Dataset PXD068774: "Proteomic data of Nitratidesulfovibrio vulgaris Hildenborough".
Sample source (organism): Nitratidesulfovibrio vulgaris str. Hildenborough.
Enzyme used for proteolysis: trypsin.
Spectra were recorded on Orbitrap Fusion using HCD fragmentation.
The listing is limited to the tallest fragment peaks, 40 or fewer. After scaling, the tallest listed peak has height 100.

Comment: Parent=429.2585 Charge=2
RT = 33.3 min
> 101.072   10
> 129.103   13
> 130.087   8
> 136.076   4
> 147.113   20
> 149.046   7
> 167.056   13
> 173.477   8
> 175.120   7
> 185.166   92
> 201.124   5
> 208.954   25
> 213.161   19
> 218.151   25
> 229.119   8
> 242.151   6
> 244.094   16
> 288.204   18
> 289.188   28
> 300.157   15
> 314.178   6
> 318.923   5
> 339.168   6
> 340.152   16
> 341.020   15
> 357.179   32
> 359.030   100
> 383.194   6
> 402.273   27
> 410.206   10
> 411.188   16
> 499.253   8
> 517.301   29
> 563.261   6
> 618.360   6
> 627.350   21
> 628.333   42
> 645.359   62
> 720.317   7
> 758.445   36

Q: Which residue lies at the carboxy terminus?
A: Lysine, written K.

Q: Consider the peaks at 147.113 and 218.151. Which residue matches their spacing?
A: Gap 71.038: alanine (A), residue mass 71.037.

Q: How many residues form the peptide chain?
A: 8 residues long.

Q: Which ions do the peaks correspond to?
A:
ion	m/z
Q immonium	101.072
y1-H2O	129.103
y1-NH3	130.087
y1	147.113
a2	185.166
y2-NH3	201.124
b2	213.161
y2	218.151
int(DL)	229.119
int(LQ)	242.151
int(QD)	244.094
y3	289.188
int(DLA)	300.157
y6-H2O++	314.178
int(LQD)	357.179
y4	402.273
y5	517.301
y6-H2O	627.350
y6-NH3	628.333
y6	645.359
y7	758.445

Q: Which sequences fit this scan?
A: VLQDLAAK (confident, 99%)

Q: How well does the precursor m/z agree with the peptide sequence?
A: theoretical_mz=429.2582; error=+0.7 ppm.

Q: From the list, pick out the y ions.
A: y1, y2, y3, y4, y5, y6 and y7.

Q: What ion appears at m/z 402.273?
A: What appears at m/z 402.273 is y4, namely the last 4 residues (LAAK), charge 1+.